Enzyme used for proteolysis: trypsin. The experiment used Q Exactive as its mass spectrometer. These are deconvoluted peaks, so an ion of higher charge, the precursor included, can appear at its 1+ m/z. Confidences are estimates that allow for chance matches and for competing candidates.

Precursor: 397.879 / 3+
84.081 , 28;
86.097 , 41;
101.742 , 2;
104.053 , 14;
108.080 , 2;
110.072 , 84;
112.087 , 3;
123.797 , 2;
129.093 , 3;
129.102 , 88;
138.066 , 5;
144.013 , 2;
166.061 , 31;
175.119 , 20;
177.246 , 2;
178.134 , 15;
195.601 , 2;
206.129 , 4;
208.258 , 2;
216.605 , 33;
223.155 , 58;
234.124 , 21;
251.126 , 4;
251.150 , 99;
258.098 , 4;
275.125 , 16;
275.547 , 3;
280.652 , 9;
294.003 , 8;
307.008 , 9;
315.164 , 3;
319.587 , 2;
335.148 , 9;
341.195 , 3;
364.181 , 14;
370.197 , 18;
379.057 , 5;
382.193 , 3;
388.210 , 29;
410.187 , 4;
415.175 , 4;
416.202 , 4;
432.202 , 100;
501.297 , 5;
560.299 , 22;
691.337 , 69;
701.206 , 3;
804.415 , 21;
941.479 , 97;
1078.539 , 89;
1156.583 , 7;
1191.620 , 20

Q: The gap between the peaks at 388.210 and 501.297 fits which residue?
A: The gap is 113.087, which matches leucine or isoleucine (L/I), residue mass 113.084.

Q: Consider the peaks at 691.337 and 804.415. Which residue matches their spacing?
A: The residue matching the gap of 113.078 is leucine or isoleucine (L/I), residue mass 113.084.

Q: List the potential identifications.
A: LHHIMKPC[+57.0215]R 0.99

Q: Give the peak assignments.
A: 432.202 (y3), 251.150 (b2), 941.479 (y7), 1078.539 (y8), 110.072 (imm. H), 691.337 (y5), 223.155 (a2), 86.097 (imm. L/I), 216.605 (y3^2), 388.210 (b3), 84.081 (imm. K-NH3), 560.299 (y4), 804.415 (y6), 1191.620 (parent), 175.119 (y1), 370.197 (b3-H2O), 275.125 (int HH), 104.053 (imm. M), 280.652 (y4^2), 335.148 (y2), 501.297 (b4), 415.175 (y3-NH3), 112.087 (imm. R-NH3), 382.193 (int HIM)

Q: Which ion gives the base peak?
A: The m/z 432.202 peak is y3, meaning the last 3 residues (PCR), charge 1+.

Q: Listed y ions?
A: y1, y2, y3, y4, y5, y6, y7 and y8.

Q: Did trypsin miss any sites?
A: None.

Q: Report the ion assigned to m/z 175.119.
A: m/z: 175.119 | Ion: y1 | Description: the last residue (R), charge 1+